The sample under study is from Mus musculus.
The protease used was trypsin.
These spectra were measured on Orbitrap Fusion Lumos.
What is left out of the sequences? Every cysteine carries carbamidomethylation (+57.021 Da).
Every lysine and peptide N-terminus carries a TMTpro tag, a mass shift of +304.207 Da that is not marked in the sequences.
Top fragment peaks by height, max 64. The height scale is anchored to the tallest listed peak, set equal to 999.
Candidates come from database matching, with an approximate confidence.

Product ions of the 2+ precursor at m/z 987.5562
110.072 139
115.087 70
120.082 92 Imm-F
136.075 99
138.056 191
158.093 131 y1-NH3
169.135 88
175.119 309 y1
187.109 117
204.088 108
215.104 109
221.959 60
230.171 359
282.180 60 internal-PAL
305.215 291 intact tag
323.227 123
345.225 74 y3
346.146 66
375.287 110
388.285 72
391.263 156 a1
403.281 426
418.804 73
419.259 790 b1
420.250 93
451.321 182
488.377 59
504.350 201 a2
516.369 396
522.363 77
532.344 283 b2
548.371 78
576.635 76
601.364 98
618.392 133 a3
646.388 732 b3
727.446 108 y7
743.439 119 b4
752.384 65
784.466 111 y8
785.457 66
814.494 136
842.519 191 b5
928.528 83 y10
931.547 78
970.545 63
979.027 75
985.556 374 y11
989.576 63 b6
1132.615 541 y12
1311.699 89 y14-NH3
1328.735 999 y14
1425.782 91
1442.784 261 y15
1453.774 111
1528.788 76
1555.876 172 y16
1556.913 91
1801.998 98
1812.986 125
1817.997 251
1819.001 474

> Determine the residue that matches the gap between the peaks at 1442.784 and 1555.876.
The interval measures 113.092 and matches leucine or isoleucine (L/I), residue mass 113.084.

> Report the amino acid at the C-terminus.
Arginine, symbol R.

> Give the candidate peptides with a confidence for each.
1) NLNPVFGGSGPALTGLR (very likely, 90%)

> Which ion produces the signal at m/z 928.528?
m/z 928.528 is labelled y10, which refers to the last 10 residues (GSGPALTGLR), charge 1+.

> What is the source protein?
Ubiquitin carboxyl-terminal hydrolase 8 (Usp8, Q80U87), residues 726 to 742.